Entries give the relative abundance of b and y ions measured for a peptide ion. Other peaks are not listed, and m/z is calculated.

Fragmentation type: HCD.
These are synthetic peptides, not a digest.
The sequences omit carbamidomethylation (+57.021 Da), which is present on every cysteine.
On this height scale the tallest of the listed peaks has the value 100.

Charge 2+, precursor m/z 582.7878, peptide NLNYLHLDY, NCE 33
(182.081 55) [y1]
(228.134 66) [b2]
(297.108 16) [y2]
(342.177 17) [b3]
(410.192 5) [y3]
(505.241 6) [b4]
(547.251 100) [y4]
(660.335 31) [y5]
(755.383 6) [b6]
(823.398 28) [y6]
(937.441 72) [y7]
(983.495 9) [b8]
(1050.526 5) [y8]

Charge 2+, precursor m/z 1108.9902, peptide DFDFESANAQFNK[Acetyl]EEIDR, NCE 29
(175.119 43) [y1]
(263.103 52) [b2]
(290.146 32) [y2]
(378.130 100) [b3]
(403.230 28) [y3]
(525.198 16) [b4]
(532.273 33) [y4]
(654.241 15) [b5]
(661.315 36) [y5]
(741.273 10) [b6]
(812.310 6) [b7]
(831.421 24) [y6]
(926.353 2) [b8]
(945.464 54) [y7]
(997.390 18) [b9]
(1092.532 71) [y8]
(1220.591 55) [y9]
(1291.628 43) [y10]
(1405.671 48) [y11]
(1476.708 21) [y12]
(1563.740 34) [y13]
(1692.782 10) [y14]

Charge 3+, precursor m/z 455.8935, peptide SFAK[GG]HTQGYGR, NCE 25
(175.119 3) [y1]
(232.140 2) [y2]
(235.108 20) [b2]
(306.145 3) [b3]
(341.169 2) [y6^2]
(343.174 2) [b5^2]
(393.698 2) [b6^2]
(395.204 2) [y3]
(409.699 10) [y7^2]
(452.225 17) [y4]
(530.768 20) [y8^2]
(566.286 100) [y9^2]
(580.284 8) [y5]
(639.821 10) [y10^2]
(681.331 8) [y6]
(685.342 2) [b5]
(818.390 10) [y7]

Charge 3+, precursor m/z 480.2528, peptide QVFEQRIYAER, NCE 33
(175.119 16) [y1]
(228.134 2) [b2]
(304.162 2) [y2]
(375.203 8) [b3]
(404.227 5) [y6^2]
(468.257 52) [y7^2]
(532.780 41) [b8^2]
(538.262 15) [y4]
(606.312 100) [y9^2]
(651.346 8) [y5]
(655.846 12) [y10^2]